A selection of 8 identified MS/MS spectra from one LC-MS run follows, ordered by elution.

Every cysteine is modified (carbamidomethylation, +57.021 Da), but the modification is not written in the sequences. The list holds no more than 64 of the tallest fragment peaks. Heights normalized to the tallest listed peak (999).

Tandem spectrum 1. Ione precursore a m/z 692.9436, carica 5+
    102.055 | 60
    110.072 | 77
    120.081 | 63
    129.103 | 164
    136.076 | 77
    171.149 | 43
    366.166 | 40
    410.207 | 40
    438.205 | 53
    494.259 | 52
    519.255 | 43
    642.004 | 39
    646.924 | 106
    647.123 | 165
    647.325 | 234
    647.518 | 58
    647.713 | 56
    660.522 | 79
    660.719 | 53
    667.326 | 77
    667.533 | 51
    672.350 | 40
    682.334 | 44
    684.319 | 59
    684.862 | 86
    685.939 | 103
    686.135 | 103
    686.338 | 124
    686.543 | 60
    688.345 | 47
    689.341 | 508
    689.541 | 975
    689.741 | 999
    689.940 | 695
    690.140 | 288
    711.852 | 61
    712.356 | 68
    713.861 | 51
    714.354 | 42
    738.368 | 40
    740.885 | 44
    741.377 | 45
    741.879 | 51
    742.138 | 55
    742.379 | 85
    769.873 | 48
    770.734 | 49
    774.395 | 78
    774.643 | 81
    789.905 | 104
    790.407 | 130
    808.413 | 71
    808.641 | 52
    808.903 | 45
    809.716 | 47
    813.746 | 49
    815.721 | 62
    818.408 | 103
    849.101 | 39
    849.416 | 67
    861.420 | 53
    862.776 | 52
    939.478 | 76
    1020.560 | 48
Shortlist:
  ETHELGAHFESLADKVTDHAAANVVGNKESQR [0.90]
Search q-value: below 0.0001
Measured neutral mass: 3459.682 Da
Assigned peaks:
    102.055 | 60 a1
    110.072 | 77 imm H
    120.081 | 63 imm F
    129.103 | 164 ?
    136.076 | 77 ?
    171.149 | 43 ?
    366.166 | 40 ?
    410.207 | 40 ?
    438.205 | 53 b8^2
    494.259 | 52 y14^3
    519.255 | 43 y4
    642.004 | 39 y18^3
    646.924 | 106 y30^5
    647.123 | 165 y30^5+i
    647.325 | 234 y30^5+2i
    647.518 | 58 ?
    647.713 | 56 ?
    660.522 | 79 ?
    660.719 | 53 ?
    667.326 | 77 ?
    667.533 | 51 ?
    672.350 | 40 y13^2
    682.334 | 44 ?
    684.319 | 59 ?
    684.862 | 86 ?
    685.939 | 103 ?
    686.135 | 103 ?
    686.338 | 124 ?
    686.543 | 60 ?
    688.345 | 47 ?
    689.341 | 508 prec-H2O^5
    689.541 | 975 prec-NH3^5
    689.741 | 999 prec-NH3^5+i
    689.940 | 695 prec-NH3^5+2i
    690.140 | 288 prec-NH3^5+3i
    711.852 | 61 ?
    712.356 | 68 ?
    713.861 | 51 ?
    714.354 | 42 ?
    738.368 | 40 ?
    740.885 | 44 y14^2
    741.377 | 45 ?
    741.879 | 51 ?
    742.138 | 55 ?
    742.379 | 85 ?
    769.873 | 48 ?
    770.734 | 49 y22^3
    774.395 | 78 ?
    774.643 | 81 ?
    789.905 | 104 ?
    790.407 | 130 ?
    808.413 | 71 ?
    808.641 | 52 ?
    808.903 | 45 ?
    809.716 | 47 ?
    813.746 | 49 y23^3
    815.721 | 62 b23^3
    818.408 | 103 y7
    849.101 | 39 ?
    849.416 | 67 ?
    861.420 | 53 ?
    862.776 | 52 y24^3
    939.478 | 76 ?
    1020.560 | 48 ?

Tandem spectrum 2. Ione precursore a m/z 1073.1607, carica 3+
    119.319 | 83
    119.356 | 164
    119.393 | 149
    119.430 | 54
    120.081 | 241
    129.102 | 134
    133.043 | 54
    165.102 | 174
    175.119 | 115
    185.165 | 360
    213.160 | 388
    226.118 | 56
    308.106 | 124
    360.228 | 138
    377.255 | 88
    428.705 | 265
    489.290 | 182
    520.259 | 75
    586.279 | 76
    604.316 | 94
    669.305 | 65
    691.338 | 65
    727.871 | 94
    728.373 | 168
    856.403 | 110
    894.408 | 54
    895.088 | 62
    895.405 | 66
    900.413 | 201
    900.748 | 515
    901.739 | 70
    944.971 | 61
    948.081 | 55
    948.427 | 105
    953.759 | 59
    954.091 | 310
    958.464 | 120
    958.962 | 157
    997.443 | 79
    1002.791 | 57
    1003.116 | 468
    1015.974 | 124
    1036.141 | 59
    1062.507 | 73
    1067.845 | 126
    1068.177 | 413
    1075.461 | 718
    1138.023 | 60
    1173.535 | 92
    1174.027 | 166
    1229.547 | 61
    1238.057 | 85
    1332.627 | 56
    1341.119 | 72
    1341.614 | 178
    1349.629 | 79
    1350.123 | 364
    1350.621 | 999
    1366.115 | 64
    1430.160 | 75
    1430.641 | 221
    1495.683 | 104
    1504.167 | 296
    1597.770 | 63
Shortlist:
  LVFCPQQAEDDKCGDIGISIDHDDGTRR [0.90]
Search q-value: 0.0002
Measured neutral mass: 3216.460 Da
Assigned peaks:
    119.319 | 83 ?
    119.356 | 164 ?
    119.393 | 149 ?
    119.430 | 54 ?
    120.081 | 241 imm F
    129.102 | 134 ?
    133.043 | 54 imm C(cam)
    165.102 | 174 ?
    175.119 | 115 y1
    185.165 | 360 a2
    213.160 | 388 b2
    226.118 | 56 ?
    308.106 | 124 ?
    360.228 | 138 b3
    377.255 | 88 ?
    428.705 | 265 y7^2
    489.290 | 182 y4
    520.259 | 75 b4
    586.279 | 76 y10^2
    604.316 | 94 y5
    669.305 | 65 ?
    691.338 | 65 ?
    727.871 | 94 y13^2
    728.373 | 168 ?
    856.403 | 110 y7
    894.408 | 54 ?
    895.088 | 62 ?
    895.405 | 66 ?
    900.413 | 201 ?
    900.748 | 515 ?
    901.739 | 70 ?
    944.971 | 61 ?
    948.081 | 55 ?
    948.427 | 105 ?
    953.759 | 59 ?
    954.091 | 310 ?
    958.464 | 120 ?
    958.962 | 157 ?
    997.443 | 79 ?
    1002.791 | 57 ?
    1003.116 | 468 ?
    1015.974 | 124 ?
    1036.141 | 59 ?
    1062.507 | 73 ?
    1067.845 | 126 ?
    1068.177 | 413 ?
    1075.461 | 718 ?
    1138.023 | 60 ?
    1173.535 | 92 ?
    1174.027 | 166 ?
    1229.547 | 61 ?
    1238.057 | 85 ?
    1332.627 | 56 ?
    1341.119 | 72 ?
    1341.614 | 178 ?
    1349.629 | 79 ?
    1350.123 | 364 ?
    1350.621 | 999 ?
    1366.115 | 64 ?
    1430.160 | 75 ?
    1430.641 | 221 ?
    1495.683 | 104 ?
    1504.167 | 296 ?
    1597.770 | 63 ?

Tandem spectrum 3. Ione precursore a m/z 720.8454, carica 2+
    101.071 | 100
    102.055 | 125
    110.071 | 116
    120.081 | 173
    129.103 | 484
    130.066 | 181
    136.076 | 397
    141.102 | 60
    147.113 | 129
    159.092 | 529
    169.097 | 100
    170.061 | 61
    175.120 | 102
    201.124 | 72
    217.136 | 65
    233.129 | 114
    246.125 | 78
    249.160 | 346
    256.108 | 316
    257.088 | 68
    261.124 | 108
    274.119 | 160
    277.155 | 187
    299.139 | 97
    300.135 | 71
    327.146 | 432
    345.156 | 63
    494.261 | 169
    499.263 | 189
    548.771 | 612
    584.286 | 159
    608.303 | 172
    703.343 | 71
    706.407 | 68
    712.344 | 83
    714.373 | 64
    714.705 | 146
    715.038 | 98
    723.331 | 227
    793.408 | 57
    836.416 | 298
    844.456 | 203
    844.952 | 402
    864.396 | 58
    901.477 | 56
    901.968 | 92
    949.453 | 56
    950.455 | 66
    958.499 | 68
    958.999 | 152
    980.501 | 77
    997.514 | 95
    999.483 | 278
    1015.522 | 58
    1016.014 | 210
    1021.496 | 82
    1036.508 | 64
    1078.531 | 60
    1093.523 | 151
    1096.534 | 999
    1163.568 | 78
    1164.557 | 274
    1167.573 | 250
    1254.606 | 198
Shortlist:
  WSAPYIDNPSYK [0.99]
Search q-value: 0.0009
Measured neutral mass: 1439.676 Da
Assigned peaks:
    101.071 | 100 ?
    102.055 | 125 ?
    110.071 | 116 ?
    120.081 | 173 ?
    129.103 | 484 y1-H2O
    130.066 | 181 ?
    136.076 | 397 imm Y
    141.102 | 60 internal AP-CO
    147.113 | 129 y1
    159.092 | 529 imm W
    169.097 | 100 internal AP
    170.061 | 61 ?
    175.120 | 102 ?
    201.124 | 72 ?
    217.136 | 65 ?
    233.129 | 114 internal PY-CO
    246.125 | 78 a2
    249.160 | 346 internal YI-CO
    256.108 | 316 b2-H2O
    257.088 | 68 ?
    261.124 | 108 internal PY
    274.119 | 160 b2
    277.155 | 187 internal YI
    299.139 | 97 ?
    300.135 | 71 ?
    327.146 | 432 b3-H2O
    345.156 | 63 b3
    494.261 | 169 y4
    499.263 | 189 ?
    548.771 | 612 y9^2
    584.286 | 159 y10^2
    608.303 | 172 y5
    703.343 | 71 ?
    706.407 | 68 ?
    712.344 | 83 ?
    714.373 | 64 ?
    714.705 | 146 ?
    715.038 | 98 ?
    723.331 | 227 y6
    793.408 | 57 ?
    836.416 | 298 y7
    844.456 | 203 ?
    844.952 | 402 ?
    864.396 | 58 ?
    901.477 | 56 ?
    901.968 | 92 ?
    949.453 | 56 ?
    950.455 | 66 ?
    958.499 | 68 ?
    958.999 | 152 ?
    980.501 | 77 ?
    997.514 | 95 ?
    999.483 | 278 y8
    1015.522 | 58 ?
    1016.014 | 210 ?
    1021.496 | 82 ?
    1036.508 | 64 ?
    1078.531 | 60 y9-H2O
    1093.523 | 151 ?
    1096.534 | 999 y9
    1163.568 | 78 ?
    1164.557 | 274 ?
    1167.573 | 250 y10
    1254.606 | 198 y11

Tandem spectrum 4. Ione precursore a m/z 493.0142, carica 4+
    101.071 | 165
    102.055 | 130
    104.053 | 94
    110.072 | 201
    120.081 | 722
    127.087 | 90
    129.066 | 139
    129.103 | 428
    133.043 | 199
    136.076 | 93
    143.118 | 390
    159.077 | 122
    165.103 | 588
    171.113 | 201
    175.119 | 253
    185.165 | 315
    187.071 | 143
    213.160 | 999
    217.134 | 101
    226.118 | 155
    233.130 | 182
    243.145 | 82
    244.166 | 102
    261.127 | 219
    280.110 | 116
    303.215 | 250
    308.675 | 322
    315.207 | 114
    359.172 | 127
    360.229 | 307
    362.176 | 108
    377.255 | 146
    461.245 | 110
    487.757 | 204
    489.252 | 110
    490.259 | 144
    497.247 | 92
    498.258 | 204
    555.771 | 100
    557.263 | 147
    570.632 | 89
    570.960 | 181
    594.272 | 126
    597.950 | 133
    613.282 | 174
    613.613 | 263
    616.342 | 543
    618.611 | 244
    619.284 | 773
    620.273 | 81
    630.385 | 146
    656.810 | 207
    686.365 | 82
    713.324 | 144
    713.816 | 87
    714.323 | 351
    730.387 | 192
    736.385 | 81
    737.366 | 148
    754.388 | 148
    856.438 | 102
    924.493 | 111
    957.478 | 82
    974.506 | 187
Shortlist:
  AGIQEVHFLPFNPTDKR [0.90]
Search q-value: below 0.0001
Measured neutral mass: 1968.028 Da
Assigned peaks:
    101.071 | 165 a2
    102.055 | 130 imm E
    104.053 | 94 ?
    110.072 | 201 imm H
    120.081 | 722 imm F
    127.087 | 90 ?
    129.066 | 139 b2
    129.103 | 428 ?
    133.043 | 199 ?
    136.076 | 93 ?
    143.118 | 390 ?
    159.077 | 122 ?
    165.103 | 588 ?
    171.113 | 201 ?
    175.119 | 253 y1
    185.165 | 315 ?
    187.071 | 143 ?
    213.160 | 999 ?
    217.134 | 101 ?
    226.118 | 155 ?
    233.130 | 182 ?
    243.145 | 82 ?
    244.166 | 102 ?
    261.127 | 219 ?
    280.110 | 116 ?
    303.215 | 250 y2
    308.675 | 322 y5^2
    315.207 | 114 ?
    359.172 | 127 internal PFN
    360.229 | 307 ?
    362.176 | 108 ?
    377.255 | 146 ?
    461.245 | 110 ?
    487.757 | 204 y8^2
    489.252 | 110 ?
    490.259 | 144 ?
    497.247 | 92 ?
    498.258 | 204 ?
    555.771 | 100 ?
    557.263 | 147 ?
    570.632 | 89 ?
    570.960 | 181 ?
    594.272 | 126 ?
    597.950 | 133 ?
    613.282 | 174 ?
    613.613 | 263 ?
    616.342 | 543 y5
    618.611 | 244 ?
    619.284 | 773 ?
    620.273 | 81 ?
    630.385 | 146 ?
    656.810 | 207 ?
    686.365 | 82 y11^2
    713.324 | 144 ?
    713.816 | 87 ?
    714.323 | 351 ?
    730.387 | 192 y6
    736.385 | 81 ?
    737.366 | 148 ?
    754.388 | 148 ?
    856.438 | 102 ?
    924.493 | 111 ?
    957.478 | 82 y8-NH3
    974.506 | 187 y8

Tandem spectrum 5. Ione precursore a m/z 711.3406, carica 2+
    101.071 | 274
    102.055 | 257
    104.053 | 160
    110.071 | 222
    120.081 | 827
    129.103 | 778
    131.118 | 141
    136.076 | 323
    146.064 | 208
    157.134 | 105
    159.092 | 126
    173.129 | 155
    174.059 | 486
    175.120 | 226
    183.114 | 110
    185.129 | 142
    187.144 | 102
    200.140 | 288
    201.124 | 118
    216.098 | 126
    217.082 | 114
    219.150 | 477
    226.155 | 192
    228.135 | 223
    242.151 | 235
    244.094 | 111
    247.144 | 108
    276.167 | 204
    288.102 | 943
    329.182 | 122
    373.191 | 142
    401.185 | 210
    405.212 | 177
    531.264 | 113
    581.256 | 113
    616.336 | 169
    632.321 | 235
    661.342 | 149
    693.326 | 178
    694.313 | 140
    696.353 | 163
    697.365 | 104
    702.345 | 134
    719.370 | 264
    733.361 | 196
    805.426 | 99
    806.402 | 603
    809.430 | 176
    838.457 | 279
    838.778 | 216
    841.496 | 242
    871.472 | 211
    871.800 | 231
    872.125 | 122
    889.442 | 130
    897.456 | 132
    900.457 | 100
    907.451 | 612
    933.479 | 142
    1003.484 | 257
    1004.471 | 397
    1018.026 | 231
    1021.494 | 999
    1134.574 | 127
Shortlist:
  (ac)-MNLNTSSNLETR [0.99]
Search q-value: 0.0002
Measured neutral mass: 1420.667 Da
Assigned peaks:
    101.071 | 274 ?
    102.055 | 257 imm E
    104.053 | 160 imm M
    110.071 | 222 ?
    120.081 | 827 ?
    129.103 | 778 ?
    131.118 | 141 ?
    136.076 | 323 ?
    146.064 | 208 a1
    157.134 | 105 ?
    159.092 | 126 ?
    173.129 | 155 ?
    174.059 | 486 b1
    175.120 | 226 y1
    183.114 | 110 ?
    185.129 | 142 ?
    187.144 | 102 ?
    200.140 | 288 internal NL-CO
    201.124 | 118 ?
    216.098 | 126 internal NT
    217.082 | 114 ?
    219.150 | 477 ?
    226.155 | 192 ?
    228.135 | 223 internal NL
    242.151 | 235 ?
    244.094 | 111 ?
    247.144 | 108 ?
    276.167 | 204 y2
    288.102 | 943 b2
    329.182 | 122 internal LNT
    373.191 | 142 a3
    401.185 | 210 b3
    405.212 | 177 y3
    531.264 | 113 ?
    581.256 | 113 ?
    616.336 | 169 ?
    632.321 | 235 ?
    661.342 | 149 ?
    693.326 | 178 ?
    694.313 | 140 ?
    696.353 | 163 ?
    697.365 | 104 ?
    702.345 | 134 ?
    719.370 | 264 y6
    733.361 | 196 ?
    805.426 | 99 ?
    806.402 | 603 y7
    809.430 | 176 ?
    838.457 | 279 ?
    838.778 | 216 ?
    841.496 | 242 ?
    871.472 | 211 ?
    871.800 | 231 ?
    872.125 | 122 ?
    889.442 | 130 y8-H2O
    897.456 | 132 ?
    900.457 | 100 ?
    907.451 | 612 y8
    933.479 | 142 ?
    1003.484 | 257 y9-H2O
    1004.471 | 397 y9-NH3
    1018.026 | 231 ?
    1021.494 | 999 y9
    1134.574 | 127 y10

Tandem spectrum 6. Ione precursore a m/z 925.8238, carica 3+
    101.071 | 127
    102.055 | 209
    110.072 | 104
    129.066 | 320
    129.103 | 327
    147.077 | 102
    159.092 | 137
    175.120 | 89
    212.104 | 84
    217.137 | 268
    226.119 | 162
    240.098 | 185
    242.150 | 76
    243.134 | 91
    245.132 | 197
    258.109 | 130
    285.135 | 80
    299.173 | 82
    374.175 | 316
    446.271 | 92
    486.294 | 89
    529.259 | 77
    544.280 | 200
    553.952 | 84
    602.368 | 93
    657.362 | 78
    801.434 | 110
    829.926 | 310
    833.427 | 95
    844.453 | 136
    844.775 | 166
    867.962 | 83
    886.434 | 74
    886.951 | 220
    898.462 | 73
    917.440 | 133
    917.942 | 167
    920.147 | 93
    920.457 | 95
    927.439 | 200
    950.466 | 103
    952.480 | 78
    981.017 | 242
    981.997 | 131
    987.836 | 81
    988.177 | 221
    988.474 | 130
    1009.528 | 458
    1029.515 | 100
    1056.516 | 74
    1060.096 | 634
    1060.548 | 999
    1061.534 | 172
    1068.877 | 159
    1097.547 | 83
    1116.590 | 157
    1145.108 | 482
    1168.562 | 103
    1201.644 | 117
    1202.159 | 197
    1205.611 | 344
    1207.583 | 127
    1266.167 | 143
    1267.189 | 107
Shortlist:
  MIELGITGPEGHALSRPAVLEGEATAR [0.90]
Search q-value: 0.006
Measured neutral mass: 2774.450 Da
Assigned peaks:
    101.071 | 127 ?
    102.055 | 209 imm E
    110.072 | 104 imm H
    129.066 | 320 ?
    129.103 | 327 ?
    147.077 | 102 ?
    159.092 | 137 ?
    175.120 | 89 y1
    212.104 | 84 ?
    217.137 | 268 a2
    226.119 | 162 ?
    240.098 | 185 internal GEA-H2O
    242.150 | 76 ?
    243.134 | 91 ?
    245.132 | 197 b2
    258.109 | 130 internal GEA
    285.135 | 80 ?
    299.173 | 82 ?
    374.175 | 316 b3
    446.271 | 92 ?
    486.294 | 89 ?
    529.259 | 77 ?
    544.280 | 200 b5
    553.952 | 84 ?
    602.368 | 93 ?
    657.362 | 78 b6
    801.434 | 110 y24^3
    829.926 | 310 ?
    833.427 | 95 ?
    844.453 | 136 ?
    844.775 | 166 ?
    867.962 | 83 y17^2
    886.434 | 74 ?
    886.951 | 220 ?
    898.462 | 73 ?
    917.440 | 133 ?
    917.942 | 167 ?
    920.147 | 93 prec-NH3^3
    920.457 | 95 ?
    927.439 | 200 ?
    950.466 | 103 ?
    952.480 | 78 ?
    981.017 | 242 y19^2
    981.997 | 131 ?
    987.836 | 81 ?
    988.177 | 221 ?
    988.474 | 130 ?
    1009.528 | 458 y20^2
    1029.515 | 100 ?
    1056.516 | 74 ?
    1060.096 | 634 ?
    1060.548 | 999 ?
    1061.534 | 172 ?
    1068.877 | 159 ?
    1097.547 | 83 ?
    1116.590 | 157 y22^2
    1145.108 | 482 y23^2
    1168.562 | 103 ?
    1201.644 | 117 y24^2
    1202.159 | 197 ?
    1205.611 | 344 ?
    1207.583 | 127 ?
    1266.167 | 143 y25^2
    1267.189 | 107 ?

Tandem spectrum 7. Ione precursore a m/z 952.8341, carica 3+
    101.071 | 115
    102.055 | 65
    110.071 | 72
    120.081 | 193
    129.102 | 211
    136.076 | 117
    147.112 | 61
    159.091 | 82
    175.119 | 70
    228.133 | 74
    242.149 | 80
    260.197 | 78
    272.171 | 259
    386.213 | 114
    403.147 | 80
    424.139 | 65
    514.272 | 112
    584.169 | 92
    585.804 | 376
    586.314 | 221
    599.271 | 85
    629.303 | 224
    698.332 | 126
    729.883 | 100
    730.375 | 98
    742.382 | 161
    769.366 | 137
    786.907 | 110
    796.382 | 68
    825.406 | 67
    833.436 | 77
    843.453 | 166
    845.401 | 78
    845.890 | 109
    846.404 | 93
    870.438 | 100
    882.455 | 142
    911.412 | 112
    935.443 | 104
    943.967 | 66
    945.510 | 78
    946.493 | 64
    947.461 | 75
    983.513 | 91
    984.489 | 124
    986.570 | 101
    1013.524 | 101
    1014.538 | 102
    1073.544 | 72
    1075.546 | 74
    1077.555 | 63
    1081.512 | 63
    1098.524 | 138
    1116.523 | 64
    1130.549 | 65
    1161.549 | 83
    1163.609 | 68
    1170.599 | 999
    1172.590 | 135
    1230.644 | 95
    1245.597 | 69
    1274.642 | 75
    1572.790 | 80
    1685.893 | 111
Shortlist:
  GILQPHNLIDELDNIPGDDQAIVDLK as its M+1 isotope [0.90]
Measured neutral mass: 2855.480 Da (M+1 peak)
Assigned peaks:
    101.071 | 115 imm Q
    102.055 | 65 imm E
    110.071 | 72 imm H
    120.081 | 193 ?
    129.102 | 211 y1-H2O
    136.076 | 117 ?
    147.112 | 61 y1
    159.091 | 82 ?
    175.119 | 70 ?
    228.133 | 74 ?
    242.149 | 80 ?
    260.197 | 78 y2
    272.171 | 259 ?
    386.213 | 114 ?
    403.147 | 80 ?
    424.139 | 65 ?
    514.272 | 112 ?
    584.169 | 92 ?
    585.804 | 376 y11^2
    586.314 | 221 ?
    599.271 | 85 ?
    629.303 | 224 ?
    698.332 | 126 ?
    729.883 | 100 b13^2
    730.375 | 98 ?
    742.382 | 161 ?
    769.366 | 137 ?
    786.907 | 110 b14^2
    796.382 | 68 ?
    825.406 | 67 ?
    833.436 | 77 ?
    843.453 | 166 b15^2
    845.401 | 78 ?
    845.890 | 109 ?
    846.404 | 93 ?
    870.438 | 100 ?
    882.455 | 142 ?
    911.412 | 112 ?
    935.443 | 104 y17^2
    943.967 | 66 ?
    945.510 | 78 ?
    946.493 | 64 prec-H2O^3
    947.461 | 75 ?
    983.513 | 91 ?
    984.489 | 124 ?
    986.570 | 101 b9
    1013.524 | 101 ?
    1014.538 | 102 ?
    1073.544 | 72 y10
    1075.546 | 74 ?
    1077.555 | 63 ?
    1081.512 | 63 ?
    1098.524 | 138 ?
    1116.523 | 64 ?
    1130.549 | 65 ?
    1161.549 | 83 ?
    1163.609 | 68 ?
    1170.599 | 999 y11
    1172.590 | 135 ?
    1230.644 | 95 b11
    1245.597 | 69 ?
    1274.642 | 75 ?
    1572.790 | 80 b14
    1685.893 | 111 b15

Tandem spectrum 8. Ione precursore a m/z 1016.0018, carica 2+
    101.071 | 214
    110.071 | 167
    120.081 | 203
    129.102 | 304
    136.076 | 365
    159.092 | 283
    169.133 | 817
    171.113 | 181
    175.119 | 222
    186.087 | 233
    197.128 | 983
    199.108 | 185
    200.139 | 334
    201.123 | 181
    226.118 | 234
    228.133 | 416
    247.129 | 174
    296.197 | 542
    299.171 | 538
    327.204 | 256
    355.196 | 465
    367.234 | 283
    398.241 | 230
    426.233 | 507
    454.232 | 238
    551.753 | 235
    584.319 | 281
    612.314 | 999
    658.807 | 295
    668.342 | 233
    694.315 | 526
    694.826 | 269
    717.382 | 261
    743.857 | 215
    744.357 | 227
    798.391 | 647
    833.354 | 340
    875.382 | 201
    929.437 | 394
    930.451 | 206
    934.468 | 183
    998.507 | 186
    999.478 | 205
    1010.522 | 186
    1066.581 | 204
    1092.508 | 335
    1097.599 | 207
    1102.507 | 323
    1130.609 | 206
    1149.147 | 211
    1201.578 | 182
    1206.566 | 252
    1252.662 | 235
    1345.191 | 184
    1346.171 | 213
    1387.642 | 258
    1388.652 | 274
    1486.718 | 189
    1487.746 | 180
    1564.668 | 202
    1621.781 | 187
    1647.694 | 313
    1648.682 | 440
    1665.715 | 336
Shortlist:
  DLGGDSTTQQVVDAVIANLD [0.90]
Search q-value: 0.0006
Measured neutral mass: 2029.989 Da
Assigned peaks:
    101.071 | 214 imm Q
    110.071 | 167 ?
    120.081 | 203 ?
    129.102 | 304 ?
    136.076 | 365 ?
    159.092 | 283 ?
    169.133 | 817 ?
    171.113 | 181 ?
    175.119 | 222 ?
    186.087 | 233 ?
    197.128 | 983 ?
    199.108 | 185 ?
    200.139 | 334 ?
    201.123 | 181 a2
    226.118 | 234 ?
    228.133 | 416 ?
    247.129 | 174 y2
    296.197 | 542 ?
    299.171 | 538 ?
    327.204 | 256 ?
    355.196 | 465 ?
    367.234 | 283 ?
    398.241 | 230 ?
    426.233 | 507 ?
    454.232 | 238 ?
    551.753 | 235 ?
    584.319 | 281 ?
    612.314 | 999 ?
    658.807 | 295 ?
    668.342 | 233 ?
    694.315 | 526 ?
    694.826 | 269 ?
    717.382 | 261 ?
    743.857 | 215 ?
    744.357 | 227 ?
    798.391 | 647 ?
    833.354 | 340 ?
    875.382 | 201 b9
    929.437 | 394 ?
    930.451 | 206 ?
    934.468 | 183 ?
    998.507 | 186 ?
    999.478 | 205 ?
    1010.522 | 186 ?
    1066.581 | 204 ?
    1092.508 | 335 ?
    1097.599 | 207 ?
    1102.507 | 323 b11
    1130.609 | 206 ?
    1149.147 | 211 ?
    1201.578 | 182 b12
    1206.566 | 252 ?
    1252.662 | 235 ?
    1345.191 | 184 ?
    1346.171 | 213 ?
    1387.642 | 258 b14
    1388.652 | 274 b14+i
    1486.718 | 189 b15
    1487.746 | 180 ?
    1564.668 | 202 ?
    1621.781 | 187 ?
    1647.694 | 313 ?
    1648.682 | 440 ?
    1665.715 | 336 ?

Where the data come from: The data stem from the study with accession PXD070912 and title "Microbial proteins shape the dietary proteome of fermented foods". Sample conditions: material: tempeh; extract: SDS lysate, S-Trap tryptic peptides. Digestion of the proteins employed trypsin. The mass spectrometer used was Orbitrap Exploris 480, with HCD as the fragmentation method.